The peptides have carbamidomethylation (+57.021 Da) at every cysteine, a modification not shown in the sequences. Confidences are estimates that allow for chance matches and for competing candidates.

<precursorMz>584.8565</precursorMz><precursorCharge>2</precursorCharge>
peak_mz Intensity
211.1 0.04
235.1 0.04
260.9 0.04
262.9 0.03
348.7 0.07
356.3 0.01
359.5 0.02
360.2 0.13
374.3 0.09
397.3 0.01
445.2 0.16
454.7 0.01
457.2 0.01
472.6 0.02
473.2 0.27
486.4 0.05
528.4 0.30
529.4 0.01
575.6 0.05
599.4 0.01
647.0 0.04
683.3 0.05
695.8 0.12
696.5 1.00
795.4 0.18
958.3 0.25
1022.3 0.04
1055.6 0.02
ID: LPYVPLPLEK (confidence 0.99)
Modifications: none | Theoretical neutral mass: 1167.6903 Da | Error: +6.9 ppm | Cleavages seen: 6 of 9 | Measured neutral mass: 1167.698 Da | Stretches of unproven order: P5-L6, P7-E9
Marked peaks: 211.1: b2, 348.7: y6++, 374.3: b3, 445.2: a4, 473.2: b4, 486.4: y4, 528.4: y9++, 683.3: b6, 696.5: y6, 795.4: y7, 958.3: y8, 1022.3: b9, 1055.6: y9

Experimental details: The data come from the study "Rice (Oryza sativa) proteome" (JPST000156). This sample is of Oryza sativa origin. Sample conditions: material: undifferentiated cultured cells; extract: tryptic digest; fraction: IEF fraction 4. Protease: trypsin. Mass spectrometer: LTQ Orbitrap. Fragment tolerance: 0.5 m/z.